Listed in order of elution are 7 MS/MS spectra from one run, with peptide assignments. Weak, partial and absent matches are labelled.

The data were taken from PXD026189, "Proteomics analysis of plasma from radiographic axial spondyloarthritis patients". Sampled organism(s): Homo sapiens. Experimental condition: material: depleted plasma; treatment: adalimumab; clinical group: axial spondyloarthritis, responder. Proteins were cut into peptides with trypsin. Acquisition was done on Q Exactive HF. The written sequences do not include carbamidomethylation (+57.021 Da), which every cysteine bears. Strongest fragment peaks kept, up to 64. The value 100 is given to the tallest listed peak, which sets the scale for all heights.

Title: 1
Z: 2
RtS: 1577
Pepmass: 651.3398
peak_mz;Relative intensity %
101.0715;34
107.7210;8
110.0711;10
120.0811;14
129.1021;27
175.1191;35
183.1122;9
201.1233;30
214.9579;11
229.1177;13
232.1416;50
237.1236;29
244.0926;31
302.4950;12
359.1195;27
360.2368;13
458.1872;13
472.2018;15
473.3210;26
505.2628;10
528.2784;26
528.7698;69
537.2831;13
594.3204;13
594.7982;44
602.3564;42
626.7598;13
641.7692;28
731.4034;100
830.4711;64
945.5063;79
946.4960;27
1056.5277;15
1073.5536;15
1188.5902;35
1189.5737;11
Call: IDQN[+0.9840]VEELKGR
Match confidence: 98%
Not ruled out: nothing close
Chemical formula: C54H92N16O21
Mass error: +2.1 ppm
Peaks accounted for: [(101.07, "Imm-Q"), (175.12, "y1"), (201.12, "a2"), (229.12, "b2"), (232.14, "y2"), (244.09, "DQ internal"), (359.12, "DQN[+0.9840] internal"), (360.24, "y3"), (458.19, "DQN[+0.9840]V internal"), (472.20, "b4"), (473.32, "y4"), (528.28, "y9-18^2"), (528.77, "y9-17^2"), (537.28, "y9^2"), (594.80, "y10^2"), (602.36, "y5"), (731.40, "y6"), (830.47, "y7"), (945.51, "y8"), (1056.53, "y9-17"), (1073.55, "y9"), (1188.59, "y10")]

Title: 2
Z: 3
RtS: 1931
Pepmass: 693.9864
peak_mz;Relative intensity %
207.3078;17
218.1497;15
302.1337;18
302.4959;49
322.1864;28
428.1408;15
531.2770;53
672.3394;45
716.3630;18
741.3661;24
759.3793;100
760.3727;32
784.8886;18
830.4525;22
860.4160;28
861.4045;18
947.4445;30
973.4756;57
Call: CREILSVDCSTNNPSQ[+0.9840]AK
Match confidence: 85%
Not ruled out: another sequence or form [15%]
Chemical formula: C82H138N26O33S2
Mass error: +0.6 ppm
Peaks accounted for: [(218.15, "y2"), (302.13, "SVD internal"), (531.28, "y5"), (672.34, "b5"), (741.37, "b6-18"), (759.38, "b6"), (860.42, "y8"), (947.44, "y9"), (973.48, "b8")]

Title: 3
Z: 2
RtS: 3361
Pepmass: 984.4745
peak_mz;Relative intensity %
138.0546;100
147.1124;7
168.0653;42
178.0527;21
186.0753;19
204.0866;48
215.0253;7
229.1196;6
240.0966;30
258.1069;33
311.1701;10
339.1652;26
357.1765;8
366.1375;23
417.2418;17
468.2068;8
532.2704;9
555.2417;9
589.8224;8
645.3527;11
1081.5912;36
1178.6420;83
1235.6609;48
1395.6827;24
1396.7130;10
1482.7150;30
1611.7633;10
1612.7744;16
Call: EQVQ[+0.9840]SCGPPPELLN[+0.9840]GNVK
Match confidence: 98%
Not ruled out: nothing close
Chemical formula: C83H134N22O31S
Mass error: +1.9 ppm
Peaks accounted for: [(147.11, "y1"), (229.12, "VQ[+0.9840] internal"), (240.10, "b2-18"), (258.11, "b2"), (339.17, "b3-18"), (357.18, "b3"), (417.24, "y4"), (468.21, "b4-18"), (532.27, "y5"), (555.24, "b5-18"), (589.82, "y11^2"), (645.35, "y6"), (1081.59, "y10"), (1178.64, "y11"), (1235.66, "y12"), (1395.68, "y13"), (1482.72, "y14"), (1611.76, "y15"), (1612.77, "y15 iso1")]

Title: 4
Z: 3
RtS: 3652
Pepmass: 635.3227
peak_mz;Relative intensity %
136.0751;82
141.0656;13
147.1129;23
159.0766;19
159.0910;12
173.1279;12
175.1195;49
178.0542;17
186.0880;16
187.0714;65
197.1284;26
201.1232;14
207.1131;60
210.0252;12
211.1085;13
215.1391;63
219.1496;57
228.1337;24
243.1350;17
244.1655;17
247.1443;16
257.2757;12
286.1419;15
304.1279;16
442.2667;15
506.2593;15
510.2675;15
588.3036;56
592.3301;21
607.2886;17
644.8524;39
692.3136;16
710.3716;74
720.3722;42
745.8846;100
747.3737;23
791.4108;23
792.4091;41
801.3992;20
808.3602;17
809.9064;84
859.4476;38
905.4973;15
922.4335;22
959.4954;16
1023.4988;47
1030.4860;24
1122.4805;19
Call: GEVQAMLGQ[+0.9840]STEELRVR
Match confidence: 75%
Not ruled out: another sequence or form [25%]
Peaks accounted for: [(159.08, "a2"), (175.12, "y1"), (187.07, "b2"), (286.14, "b3"), (588.30, "y10^2"), (644.85, "y11^2"), (710.37, "y12^2"), (745.88, "y13^2"), (801.40, "y14-17^2"), (809.91, "y14^2"), (859.45, "y15^2")]

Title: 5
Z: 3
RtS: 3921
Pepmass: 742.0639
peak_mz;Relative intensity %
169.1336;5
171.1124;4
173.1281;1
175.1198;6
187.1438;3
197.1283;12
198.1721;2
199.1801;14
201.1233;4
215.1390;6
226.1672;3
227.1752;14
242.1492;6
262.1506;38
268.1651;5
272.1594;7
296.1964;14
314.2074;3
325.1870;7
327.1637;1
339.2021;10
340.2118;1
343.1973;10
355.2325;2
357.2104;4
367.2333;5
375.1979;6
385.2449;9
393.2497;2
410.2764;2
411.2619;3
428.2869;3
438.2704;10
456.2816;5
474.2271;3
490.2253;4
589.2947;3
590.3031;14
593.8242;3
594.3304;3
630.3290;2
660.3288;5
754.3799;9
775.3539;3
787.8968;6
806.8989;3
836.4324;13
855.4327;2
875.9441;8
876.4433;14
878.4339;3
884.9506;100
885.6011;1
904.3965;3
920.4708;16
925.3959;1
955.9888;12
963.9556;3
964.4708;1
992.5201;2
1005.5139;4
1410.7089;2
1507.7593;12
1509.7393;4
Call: LTVAAPPSGGPGFLSIERPDSR
Match confidence: 90%
Not ruled out: nothing close
Chemical formula: C98H158N28O31
Mass error: +2.3 ppm
Peaks accounted for: [(171.11, "VA internal"), (173.13, "TV-28 internal"), (175.12, "y1"), (187.14, "a2"), (197.13, "b2-18"), (201.12, "TV internal"), (215.14, "b2"), (242.15, "VAA internal"), (262.15, "y2"), (272.16, "TVA internal"), (296.20, "b3-18"), (314.21, "b3"), (339.20, "VAAP internal"), (343.20, "TVAA internal"), (367.23, "b4-18"), (385.24, "b4"), (428.29, "a5"), (438.27, "b5-18"), (456.28, "b5"), (474.23, "y4"), (630.33, "y5"), (787.90, "y15^2"), (836.43, "y16^2"), (855.43, "y7-17"), (875.94, "y17-18^2"), (876.44, "y17-17^2"), (884.95, "y17^2"), (920.47, "y18^2"), (955.99, "y19^2"), (1005.51, "y20^2")]

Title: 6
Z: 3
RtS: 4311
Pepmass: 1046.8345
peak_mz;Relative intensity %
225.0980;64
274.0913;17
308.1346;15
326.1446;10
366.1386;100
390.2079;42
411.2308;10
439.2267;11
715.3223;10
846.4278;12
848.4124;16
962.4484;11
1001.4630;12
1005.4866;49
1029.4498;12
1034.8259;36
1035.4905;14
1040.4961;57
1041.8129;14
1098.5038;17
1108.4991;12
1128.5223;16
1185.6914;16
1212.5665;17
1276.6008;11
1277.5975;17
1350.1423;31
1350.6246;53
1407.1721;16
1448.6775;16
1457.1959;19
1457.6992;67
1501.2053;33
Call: HSTIFENLAN[+0.9840]KADRDQYELLCLDNTR at M+1
Match confidence: 40%
Not ruled out: HSTIFEN[+0.9840]LAN[+0.9840]KADRDQYELLCLDNTR [35%]; another sequence or form [25%]
The extra dalton could be deamidation or an isotope peak.
Peaks accounted for for the leading candidate: [(225.10, "b2"), (308.13, "b3-18"), (326.14, "b3"), (390.21, "y3"), (411.23, "a4"), (439.23, "b4"), (848.41, "y13^2"), (1005.49, "y16^2"), (1040.50, "precursor-18^3"), (1098.50, "y18^2"), (1128.52, "b10"), (1276.60, "y21^2"), (1350.14, "y22^2"), (1448.68, "y24-17^2"), (1457.20, "y24^2"), (1457.70, "y24^2 iso1")]

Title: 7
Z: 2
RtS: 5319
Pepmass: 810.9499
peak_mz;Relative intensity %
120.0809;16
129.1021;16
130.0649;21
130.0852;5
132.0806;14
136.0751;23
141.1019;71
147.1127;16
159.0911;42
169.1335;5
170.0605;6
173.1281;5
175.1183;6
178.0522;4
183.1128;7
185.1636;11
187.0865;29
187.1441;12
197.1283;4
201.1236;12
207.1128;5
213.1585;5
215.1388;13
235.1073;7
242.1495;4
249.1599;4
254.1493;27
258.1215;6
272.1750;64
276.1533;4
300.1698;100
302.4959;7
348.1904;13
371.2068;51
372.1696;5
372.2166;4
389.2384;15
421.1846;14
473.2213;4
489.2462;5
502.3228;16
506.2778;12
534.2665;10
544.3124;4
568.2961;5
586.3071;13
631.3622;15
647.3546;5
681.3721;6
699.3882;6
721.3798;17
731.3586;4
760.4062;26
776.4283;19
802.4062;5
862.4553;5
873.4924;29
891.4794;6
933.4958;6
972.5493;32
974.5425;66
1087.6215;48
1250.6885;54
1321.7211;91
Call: LWAYLTIEQ[+0.9840]LLEK
Match confidence: 99%
Not ruled out: nothing close
Chemical formula: C78H121N15O22
Mass error: +2.6 ppm
Peaks accounted for: [(129.10, "y1-18"), (130.09, "y1-17"), (136.08, "Imm-Y"), (147.11, "y1"), (159.09, "Imm-W"), (187.14, "LT-28 internal"), (197.13, "LT-18 internal"), (207.11, "AY-28 internal"), (215.14, "LT internal"), (235.11, "AY internal"), (258.12, "WA internal"), (272.18, "a2"), (276.15, "y2"), (300.17, "b2"), (348.19, "AYL internal"), (371.21, "b3"), (372.22, "y3-17"), (389.24, "y3"), (421.18, "WAY internal"), (473.22, "TIEQ[+0.9840] internal"), (502.32, "y4"), (506.28, "a4"), (534.27, "b4"), (544.31, "y9^2"), (631.36, "y5"), (647.35, "b5"), (760.41, "y6"), (873.49, "y7"), (974.54, "y8"), (1087.62, "y9"), (1250.69, "y10"), (1321.72, "y11")]